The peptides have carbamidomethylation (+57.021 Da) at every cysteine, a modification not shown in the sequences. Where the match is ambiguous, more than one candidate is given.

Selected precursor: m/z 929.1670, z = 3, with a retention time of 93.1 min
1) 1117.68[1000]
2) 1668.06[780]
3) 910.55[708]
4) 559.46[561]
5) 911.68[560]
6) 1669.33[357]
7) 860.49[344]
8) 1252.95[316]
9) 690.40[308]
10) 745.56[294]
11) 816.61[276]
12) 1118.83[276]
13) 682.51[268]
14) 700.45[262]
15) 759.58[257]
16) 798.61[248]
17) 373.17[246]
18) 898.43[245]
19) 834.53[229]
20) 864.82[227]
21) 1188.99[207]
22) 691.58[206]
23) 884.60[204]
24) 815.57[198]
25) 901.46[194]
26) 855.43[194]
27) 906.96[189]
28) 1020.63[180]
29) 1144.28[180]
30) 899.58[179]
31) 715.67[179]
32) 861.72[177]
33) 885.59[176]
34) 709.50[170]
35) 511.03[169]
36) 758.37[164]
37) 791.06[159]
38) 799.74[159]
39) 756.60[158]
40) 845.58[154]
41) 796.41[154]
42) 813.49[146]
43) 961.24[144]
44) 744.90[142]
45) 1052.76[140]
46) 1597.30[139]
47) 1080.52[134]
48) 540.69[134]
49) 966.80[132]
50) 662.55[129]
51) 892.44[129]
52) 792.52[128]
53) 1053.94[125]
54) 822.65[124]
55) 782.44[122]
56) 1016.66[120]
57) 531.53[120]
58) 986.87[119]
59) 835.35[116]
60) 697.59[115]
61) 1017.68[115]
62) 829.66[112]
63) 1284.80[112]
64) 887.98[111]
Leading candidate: VLATLLALDDPNFDVAPPPEPQVPEK
Certainty: fairly high
Modified residues: none
Elemental formula: C128H201N29O40
Calculated monoisotopic mass: 2784.4586 Da
Precursor error: +7.4 ppm
Explained intensity: 25%
Bonds covered: 6 of 25
Organism: Myxococcus xanthus
Measured neutral mass: 2784.479 Da
Cleavage: one end was not made by the enzyme
Residues whose order the peaks leave open: V1-A7, L8-D9, D10-A16, P18-E20, P21-V23, P24-K26
Assignments: [(373.17, "y3"), (511.03, "y9^2"), (559.46, "y10^2"), (682.51, "b7"), (697.59, "y6"), (910.55, "b9"), (1020.63, "y9"), (1052.76, "y19^2"), (1117.68, "y10"), (1118.83, "y10 isotope")]

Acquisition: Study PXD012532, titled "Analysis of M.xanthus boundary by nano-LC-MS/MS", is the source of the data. Source species: Myxococcus xanthus DK 1622. Sample conditions: strain: DK1622; material: colony cells from interaction zone; medium: CTT agar (1.5%); pairing: wild type with wild type (non-boundary); genotype: wild type. Cleaved with trypsin. Fragmentation was carried out by CID, with LTQ Orbitrap Velos as the instrument. Fragment m/z values are accurate only to about 0.5.